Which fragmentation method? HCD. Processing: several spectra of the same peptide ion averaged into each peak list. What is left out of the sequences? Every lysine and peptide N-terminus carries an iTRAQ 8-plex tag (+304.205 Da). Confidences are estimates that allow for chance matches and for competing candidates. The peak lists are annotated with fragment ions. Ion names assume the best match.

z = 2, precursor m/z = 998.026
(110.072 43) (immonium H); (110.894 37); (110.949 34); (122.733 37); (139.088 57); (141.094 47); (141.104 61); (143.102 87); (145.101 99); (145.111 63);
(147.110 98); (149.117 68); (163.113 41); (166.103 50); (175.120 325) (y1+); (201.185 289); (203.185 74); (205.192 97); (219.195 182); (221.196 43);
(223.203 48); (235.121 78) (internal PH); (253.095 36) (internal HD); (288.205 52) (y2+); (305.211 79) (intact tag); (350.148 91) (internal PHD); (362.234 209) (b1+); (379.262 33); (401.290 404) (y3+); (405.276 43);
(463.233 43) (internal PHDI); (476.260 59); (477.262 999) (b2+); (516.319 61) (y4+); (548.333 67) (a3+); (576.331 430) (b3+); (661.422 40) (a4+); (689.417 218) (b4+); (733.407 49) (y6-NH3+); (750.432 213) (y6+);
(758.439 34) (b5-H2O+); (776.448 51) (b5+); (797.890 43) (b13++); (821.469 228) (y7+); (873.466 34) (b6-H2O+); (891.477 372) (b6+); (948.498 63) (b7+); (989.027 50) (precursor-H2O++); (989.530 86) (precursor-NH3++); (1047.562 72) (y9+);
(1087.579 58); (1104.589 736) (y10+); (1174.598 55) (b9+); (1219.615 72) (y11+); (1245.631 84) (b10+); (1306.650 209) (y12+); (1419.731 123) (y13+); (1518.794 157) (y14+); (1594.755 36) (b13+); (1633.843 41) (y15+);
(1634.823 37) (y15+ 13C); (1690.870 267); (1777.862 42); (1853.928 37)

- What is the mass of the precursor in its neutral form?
  1994.037 Da, obtained as 2 × (m/z − 1.00728).

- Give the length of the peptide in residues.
  It has 16 residues.

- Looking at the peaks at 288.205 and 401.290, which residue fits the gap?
  For a gap of 113.085, the match is leucine or isoleucine (L/I), with residue mass 113.084.

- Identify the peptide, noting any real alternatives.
  GDVISDGPEAPHDILR
Confidence: very strong, 99%

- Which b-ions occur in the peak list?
  b1, b2, b3, b4, b5, b6, b7, b9, b10 and b13.

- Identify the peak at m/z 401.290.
  That's y3+ at m/z 401.290, in other words the last 3 residues (ILR), charge 1+.